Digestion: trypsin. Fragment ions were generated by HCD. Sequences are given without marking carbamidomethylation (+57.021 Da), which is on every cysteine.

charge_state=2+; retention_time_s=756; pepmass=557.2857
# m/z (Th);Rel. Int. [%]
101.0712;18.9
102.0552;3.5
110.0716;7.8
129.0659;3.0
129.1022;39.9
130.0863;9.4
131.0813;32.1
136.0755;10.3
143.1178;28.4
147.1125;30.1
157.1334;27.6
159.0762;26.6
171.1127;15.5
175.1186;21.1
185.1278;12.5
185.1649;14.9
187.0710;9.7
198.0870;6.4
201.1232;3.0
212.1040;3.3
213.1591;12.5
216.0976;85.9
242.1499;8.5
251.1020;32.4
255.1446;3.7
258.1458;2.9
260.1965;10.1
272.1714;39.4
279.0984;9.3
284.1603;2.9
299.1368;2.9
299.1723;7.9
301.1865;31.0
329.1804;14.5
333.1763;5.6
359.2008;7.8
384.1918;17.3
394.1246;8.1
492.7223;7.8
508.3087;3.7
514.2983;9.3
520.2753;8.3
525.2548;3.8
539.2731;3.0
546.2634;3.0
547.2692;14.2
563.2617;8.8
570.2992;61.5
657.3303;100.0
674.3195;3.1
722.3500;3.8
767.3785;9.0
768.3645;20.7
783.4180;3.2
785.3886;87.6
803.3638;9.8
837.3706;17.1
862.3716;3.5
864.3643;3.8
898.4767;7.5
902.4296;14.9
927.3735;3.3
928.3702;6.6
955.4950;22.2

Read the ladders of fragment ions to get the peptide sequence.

Converting the precursor at m/z 557.2857 (2+) to neutral mass gives 1112.557 Da.

Reading the y ions from the C-terminus, with water plus a proton (19.018) as the start:
y1 175.1186: +156.1008 = R
y2 272.1714: +97.0528 = P
y3 359.2008: +87.0294 = S
y5 570.2992: +211.0984 = a gap that fits N + P (order open)
y6 657.3303: +87.0311 = S
y7 785.3886: +128.0583 = Q
y8 898.4767: +113.0881 = L/I
y9 955.4950: +57.0183 = G
Subtract the last y ion from the whole peptide (MH+): 158.07 = a gap that fits A + S, or G + T (order open)

b fragments, read from the N-terminus, starting with one proton (1.007):
b2 159.0762: +158.0689 = a gap that fits A + S, or G + T (order open)
b3 216.0976: +57.0214 = G
b4 329.1804: +113.0828 = L/I

Result: [158.0689]GLQS[211.0984]SPR, incomplete where a mass is shown. Each L may be isoleucine.

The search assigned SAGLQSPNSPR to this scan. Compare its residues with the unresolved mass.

158.0689 Da is SA, whose residues add up to 158.069.
211.0984 Da is PN, whose residues add up to 211.096.
Whole peptide: calculated 1112.557 Da, measured 1112.557.

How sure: 0.99
Peak labels:
657.33	y6
785.39	y7
216.10	b3
570.30	y5
272.17	y2
131.08	a2
301.19	a4
143.12	internal GL-CO
159.08	b2
955.50	y9
175.12	y1
768.36	y7-NH3
101.07	Q immonium
384.19	y7-H2O++
171.11	internal GL
329.18	b4
767.38	y7-H2O
242.15	internal LQ
299.17	internal GLQ
359.20	y3
898.48	y8
198.09	b3-H2O
255.14	y2-NH3
212.10	internal PN
129.07	internal AG
299.14	internal SPN